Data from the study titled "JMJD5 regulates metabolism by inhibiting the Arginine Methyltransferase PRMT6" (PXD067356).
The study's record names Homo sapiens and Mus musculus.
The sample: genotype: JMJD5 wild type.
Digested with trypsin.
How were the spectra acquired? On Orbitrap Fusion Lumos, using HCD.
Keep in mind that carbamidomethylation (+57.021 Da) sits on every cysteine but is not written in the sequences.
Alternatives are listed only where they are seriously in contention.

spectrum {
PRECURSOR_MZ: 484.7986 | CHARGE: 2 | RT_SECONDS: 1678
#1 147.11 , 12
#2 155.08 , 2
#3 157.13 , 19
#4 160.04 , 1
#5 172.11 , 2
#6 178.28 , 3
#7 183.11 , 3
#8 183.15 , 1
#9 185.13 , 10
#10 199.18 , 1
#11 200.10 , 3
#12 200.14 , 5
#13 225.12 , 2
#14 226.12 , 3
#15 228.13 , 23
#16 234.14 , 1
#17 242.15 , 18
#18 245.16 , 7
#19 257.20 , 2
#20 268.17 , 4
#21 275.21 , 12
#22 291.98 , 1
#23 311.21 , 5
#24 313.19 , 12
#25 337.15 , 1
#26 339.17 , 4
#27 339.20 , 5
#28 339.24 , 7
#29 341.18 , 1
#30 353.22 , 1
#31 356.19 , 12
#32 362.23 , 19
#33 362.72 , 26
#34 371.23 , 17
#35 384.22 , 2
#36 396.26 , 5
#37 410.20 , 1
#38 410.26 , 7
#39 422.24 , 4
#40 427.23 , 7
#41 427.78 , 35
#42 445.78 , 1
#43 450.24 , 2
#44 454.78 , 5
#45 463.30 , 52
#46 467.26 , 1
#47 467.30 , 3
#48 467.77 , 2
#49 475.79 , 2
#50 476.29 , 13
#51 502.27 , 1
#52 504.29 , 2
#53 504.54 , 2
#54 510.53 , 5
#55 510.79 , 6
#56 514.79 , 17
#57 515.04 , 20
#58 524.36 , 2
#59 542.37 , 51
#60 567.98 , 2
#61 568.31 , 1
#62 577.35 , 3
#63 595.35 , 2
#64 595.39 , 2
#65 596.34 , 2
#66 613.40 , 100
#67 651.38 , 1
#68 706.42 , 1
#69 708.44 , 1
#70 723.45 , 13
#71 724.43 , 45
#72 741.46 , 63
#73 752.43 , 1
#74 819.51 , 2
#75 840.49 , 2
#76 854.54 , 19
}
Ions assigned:
y1 +K: 147.11
y2 +K: 275.21
y5 +GPL: 542.37
y6 +A: 613.40
y7 +Q: 741.46
y7++: 371.23
y8 +L: 854.54
y8++: 427.78
b2 +(+43.01)-AL: 228.13
b3 +Q: 356.19
b4 +A: 427.23
y2-H2O: 257.20
y7-NH3: 724.43
y7-NH3++: 362.72
b3-NH3: 339.17
b4-NH3: 410.20
a2: 200.14
prec-H2O++: 475.79
prec-NH3++: 476.29
internal GP: 155.08
internal QA-CO: 172.11
internal QA: 200.10
internal AGP: 226.12
internal LQ: 242.15
internal GPL: 268.17
internal LQA: 313.19
internal AGPL: 339.20
internal PLK: 339.24
internal GPLK: 396.26
Sequences that fit:
* (+43.01)-ALQAGPLKK | 0.85
PTMs: carbamylation on the N-terminus; Elemental formula: C43H77N13O12; Explained intensity: 67%; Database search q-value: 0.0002; From protein: Proline-rich protein 11 (PRR11, Q96HE9); Species: Homo sapiens; Observed mass: 967.583 Da; Order not shown by the fragments: G5-L7